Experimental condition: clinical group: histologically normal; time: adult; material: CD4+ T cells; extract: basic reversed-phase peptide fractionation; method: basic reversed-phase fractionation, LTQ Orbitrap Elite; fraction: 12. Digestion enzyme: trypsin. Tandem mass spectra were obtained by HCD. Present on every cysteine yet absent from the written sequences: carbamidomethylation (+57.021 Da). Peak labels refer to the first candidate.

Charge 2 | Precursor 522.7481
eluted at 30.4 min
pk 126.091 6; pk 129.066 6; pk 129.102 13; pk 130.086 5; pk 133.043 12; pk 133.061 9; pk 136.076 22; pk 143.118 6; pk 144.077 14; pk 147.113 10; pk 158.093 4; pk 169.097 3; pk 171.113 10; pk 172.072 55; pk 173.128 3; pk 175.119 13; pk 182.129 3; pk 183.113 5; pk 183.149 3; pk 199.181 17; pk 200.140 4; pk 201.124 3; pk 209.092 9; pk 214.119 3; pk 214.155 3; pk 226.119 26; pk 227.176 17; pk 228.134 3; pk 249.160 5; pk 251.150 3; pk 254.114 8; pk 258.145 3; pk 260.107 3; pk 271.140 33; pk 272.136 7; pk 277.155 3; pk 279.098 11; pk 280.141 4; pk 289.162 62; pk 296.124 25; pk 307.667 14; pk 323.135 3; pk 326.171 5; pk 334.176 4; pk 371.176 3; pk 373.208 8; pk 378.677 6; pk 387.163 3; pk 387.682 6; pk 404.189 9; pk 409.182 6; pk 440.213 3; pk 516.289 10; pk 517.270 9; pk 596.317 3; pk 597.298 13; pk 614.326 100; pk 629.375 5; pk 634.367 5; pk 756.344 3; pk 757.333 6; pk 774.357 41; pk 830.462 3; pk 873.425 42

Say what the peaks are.
- imm(C(cam)), 133.043
- a(1), 144.077
- y(1)-NH3, 158.093
- b(1), 172.072
- y(1), 175.119
- b(2)-NH3, 254.114
- internal VC, 260.107
- b(2), 271.140
- y(2)-NH3, 272.136
- y(2), 289.162
- y(5)++, 307.667
- internal PLD, 326.171
- internal CPL, 371.176
- y(6)-H2O++, 378.677
- y(3)-NH3, 387.163
- y(6)++, 387.682
- y(3), 404.189
- internal PLDN, 440.213
- y(4), 517.270
- y(5)-H2O, 596.317
- y(5)-NH3, 597.298
- y(5), 614.326
- y(6)-NH3, 757.333
- y(6), 774.357
- y(7), 873.425

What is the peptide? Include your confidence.
[+43.0058]-QVCPLDNR
Confidence: 99%
Next best: none

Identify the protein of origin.
E3 ubiquitin-protein ligase RBX1 (RBX1, P62877), residues 92 to 99.

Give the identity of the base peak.
You are looking at y(5) at m/z 614.326, which corresponds to the last 5 residues (PLDNR), charge 1+.

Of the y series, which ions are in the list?
y1, y2, y3, y4, y5, y6 and y7.